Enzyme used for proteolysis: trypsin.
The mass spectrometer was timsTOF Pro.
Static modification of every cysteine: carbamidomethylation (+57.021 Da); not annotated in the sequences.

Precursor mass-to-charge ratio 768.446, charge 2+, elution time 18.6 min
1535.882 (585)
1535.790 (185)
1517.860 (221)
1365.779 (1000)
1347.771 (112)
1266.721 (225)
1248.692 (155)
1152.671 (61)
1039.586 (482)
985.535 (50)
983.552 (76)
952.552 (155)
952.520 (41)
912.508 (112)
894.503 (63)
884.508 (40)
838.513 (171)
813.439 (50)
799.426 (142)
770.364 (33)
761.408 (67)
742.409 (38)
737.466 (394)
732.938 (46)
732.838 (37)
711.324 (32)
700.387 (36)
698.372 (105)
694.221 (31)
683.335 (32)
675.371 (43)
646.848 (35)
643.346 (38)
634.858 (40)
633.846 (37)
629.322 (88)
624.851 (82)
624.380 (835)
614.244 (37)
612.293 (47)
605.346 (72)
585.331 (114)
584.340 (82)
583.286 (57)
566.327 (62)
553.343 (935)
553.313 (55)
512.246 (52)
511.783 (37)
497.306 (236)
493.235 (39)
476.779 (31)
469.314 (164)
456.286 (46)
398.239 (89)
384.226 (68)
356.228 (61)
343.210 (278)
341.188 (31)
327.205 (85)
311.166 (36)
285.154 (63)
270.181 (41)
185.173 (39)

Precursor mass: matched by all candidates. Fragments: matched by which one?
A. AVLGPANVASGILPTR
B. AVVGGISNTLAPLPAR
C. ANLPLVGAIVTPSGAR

Choice B, AVVGGISNTLAPLPAR.

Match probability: 0.99
Ion assignments:
y(14): 1365.779
y(5): 553.343
y(6): 624.380
parent: 1535.882
y(10): 1039.586
y(7): 737.466
y(3): 343.210
b(6): 497.306
y(13): 1266.721
y(8): 838.513
a(6): 469.314
y(9): 952.552
y(13)-H2O: 1248.692
b(9): 799.426
y(14)-H2O: 1347.771
b(10): 912.508
b(8): 698.372
b(4): 327.205
b(7): 584.340
y(13)-H2O^2: 624.851
b(11): 983.552
y(12)^2: 605.346
b(5): 384.226
b(10)-H2O: 894.503
b(7)-H2O: 566.327
a(5): 356.228
y(11): 1152.671
y(15)^2: 732.938
y(4): 456.286
b(3): 270.181
y(10)-NH3^2: 511.783
y(9)^2: 476.779